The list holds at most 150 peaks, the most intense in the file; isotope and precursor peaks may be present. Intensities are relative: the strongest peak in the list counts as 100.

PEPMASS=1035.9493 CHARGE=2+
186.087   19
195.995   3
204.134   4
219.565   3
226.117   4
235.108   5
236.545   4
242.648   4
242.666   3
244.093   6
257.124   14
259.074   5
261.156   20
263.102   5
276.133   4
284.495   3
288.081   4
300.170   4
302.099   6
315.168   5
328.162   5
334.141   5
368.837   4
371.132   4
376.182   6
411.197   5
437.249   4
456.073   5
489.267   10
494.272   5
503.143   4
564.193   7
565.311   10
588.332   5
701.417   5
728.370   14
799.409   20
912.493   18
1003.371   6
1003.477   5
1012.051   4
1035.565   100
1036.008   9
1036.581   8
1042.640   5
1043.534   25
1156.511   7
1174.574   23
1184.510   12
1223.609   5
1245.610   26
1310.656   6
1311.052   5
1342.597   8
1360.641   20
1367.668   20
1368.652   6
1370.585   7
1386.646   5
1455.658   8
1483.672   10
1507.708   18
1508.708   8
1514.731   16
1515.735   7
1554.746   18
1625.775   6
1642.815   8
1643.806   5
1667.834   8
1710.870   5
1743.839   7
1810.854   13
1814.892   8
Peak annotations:
mz,ion
235.108,a2
263.102,b2
288.081,int. DDG
302.099,int. DGE
334.141,int. GEF
437.249,y3
494.272,y4
564.193,b5
565.311,y5
728.370,y6
799.409,y7
912.493,y8
1043.534,y9
1174.574,y10
1245.610,y11
1360.641,y12
1507.708,y13
1508.708,y13 iso1
Best match: FDDGEFDAMMLAYAGVYR, very high
Modified residues: none; Formula: C93H131N21O29S2; Calculated mass: 2069.8863 Da; Matched intensity: 31%; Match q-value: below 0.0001

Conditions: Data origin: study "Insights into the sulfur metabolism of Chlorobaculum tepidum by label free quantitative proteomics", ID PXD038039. Sample source (organism): Chlorobaculum tepidum TLS. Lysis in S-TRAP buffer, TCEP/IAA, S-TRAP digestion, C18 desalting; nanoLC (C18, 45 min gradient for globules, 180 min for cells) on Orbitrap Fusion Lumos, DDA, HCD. Sample conditions: material: whole cell lysate; time: 40 hours post incubation. Peptides were produced with trypsin as the protease. Note that fragmentation was by HCD.